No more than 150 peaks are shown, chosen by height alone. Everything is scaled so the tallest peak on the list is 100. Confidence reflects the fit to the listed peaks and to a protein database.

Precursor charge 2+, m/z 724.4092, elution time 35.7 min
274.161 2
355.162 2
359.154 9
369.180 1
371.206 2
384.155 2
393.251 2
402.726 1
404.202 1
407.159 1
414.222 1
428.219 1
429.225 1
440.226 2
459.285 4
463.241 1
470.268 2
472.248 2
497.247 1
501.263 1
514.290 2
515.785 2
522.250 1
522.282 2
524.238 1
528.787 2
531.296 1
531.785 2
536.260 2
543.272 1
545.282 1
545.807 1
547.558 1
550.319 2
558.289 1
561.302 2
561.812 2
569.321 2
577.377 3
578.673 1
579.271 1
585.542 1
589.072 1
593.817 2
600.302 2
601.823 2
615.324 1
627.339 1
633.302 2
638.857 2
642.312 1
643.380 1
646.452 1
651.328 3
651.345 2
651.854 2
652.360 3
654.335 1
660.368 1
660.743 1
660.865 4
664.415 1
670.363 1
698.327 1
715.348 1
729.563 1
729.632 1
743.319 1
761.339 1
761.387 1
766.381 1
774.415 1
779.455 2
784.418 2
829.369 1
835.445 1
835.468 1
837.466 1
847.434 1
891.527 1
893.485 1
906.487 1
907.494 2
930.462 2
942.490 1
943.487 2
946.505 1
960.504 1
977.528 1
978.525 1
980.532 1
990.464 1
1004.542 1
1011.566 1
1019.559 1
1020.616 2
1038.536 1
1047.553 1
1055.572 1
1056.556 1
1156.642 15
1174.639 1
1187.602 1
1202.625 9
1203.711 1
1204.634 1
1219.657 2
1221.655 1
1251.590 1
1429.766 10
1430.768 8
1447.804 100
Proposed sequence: KYHQINSALFVK, probability 99%
Chemical formula: C68H106N18O17; Calculated mass: 1446.7983 Da; Precursor mass error: +3.8 ppm; Cleavages seen: 10 of 11; Precursor neutral mass: 1446.804 Da
Fragment ions: 274.16 b2-H2O, 393.25 y3, 463.24 b8-NH3^2, 577.38 y5, 601.82 b10^2, 651.35 b11^2, 651.85 y11-NH3^2, 652.36 b5-H2O, 660.37 y11^2, 664.42 y6, 670.36 b5, 784.42 b6, 891.53 y8, 942.49 b8, 1038.54 b9-NH3, 1055.57 b9, 1156.64 y10, 1174.64 a10, 1202.63 b10, 1447.80 precursor

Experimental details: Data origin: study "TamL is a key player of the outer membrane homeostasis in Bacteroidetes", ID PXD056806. Organism of origin: Flavobacterium johnsoniae. Experimental condition: medium: CYE medium. Proteolytic enzyme: trypsin. What were the spectra measured on? timsTOF Pro.